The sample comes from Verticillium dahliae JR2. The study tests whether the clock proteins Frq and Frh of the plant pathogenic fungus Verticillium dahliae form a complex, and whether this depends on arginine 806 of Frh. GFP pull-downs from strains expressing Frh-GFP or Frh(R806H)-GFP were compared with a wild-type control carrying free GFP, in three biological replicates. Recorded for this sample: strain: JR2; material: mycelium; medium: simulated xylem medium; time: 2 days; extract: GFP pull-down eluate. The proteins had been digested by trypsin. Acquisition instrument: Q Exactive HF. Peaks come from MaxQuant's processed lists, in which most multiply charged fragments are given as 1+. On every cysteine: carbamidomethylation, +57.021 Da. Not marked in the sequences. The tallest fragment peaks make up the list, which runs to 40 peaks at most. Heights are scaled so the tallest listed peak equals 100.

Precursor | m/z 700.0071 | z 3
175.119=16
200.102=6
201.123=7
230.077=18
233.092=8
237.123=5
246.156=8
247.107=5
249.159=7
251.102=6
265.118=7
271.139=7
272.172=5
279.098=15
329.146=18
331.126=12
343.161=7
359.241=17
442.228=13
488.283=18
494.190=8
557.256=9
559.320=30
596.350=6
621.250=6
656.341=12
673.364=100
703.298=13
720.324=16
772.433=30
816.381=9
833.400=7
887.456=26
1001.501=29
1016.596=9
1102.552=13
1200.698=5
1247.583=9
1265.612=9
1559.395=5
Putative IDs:
1. YDIDNVLYTNDVNAELAR (very high, 99%)
Modified residues: none
Precursor mass error: -0.9 ppm
What each peak is:
175.119=16 y1
200.102=6 unassigned
201.123=7 unassigned
230.077=18 internal DN
233.092=8 unassigned
237.123=5 internal YT-CO
246.156=8 y2
247.107=5 internal YT-H2O
249.159=7 unassigned
251.102=6 a2
265.118=7 internal YT
271.139=7 unassigned
272.172=5 unassigned
279.098=15 b2
329.146=18 internal DNV
331.126=12 internal TND
343.161=7 internal IDN
359.241=17 y3
442.228=13 internal IDNV
488.283=18 y4
494.190=8 internal YTND
557.256=9 unassigned
559.320=30 y5
596.350=6 unassigned
621.250=6 b5
656.341=12 y6-NH3
673.364=100 y6
703.298=13 b6-NH3
720.324=16 b6
772.433=30 y7
816.381=9 b7-NH3
833.400=7 b7
887.456=26 y8
1001.501=29 y9
1016.596=9 unassigned
1102.552=13 y10
1200.698=5 unassigned
1247.583=9 unassigned
1265.612=9 y11
1559.395=5 unassigned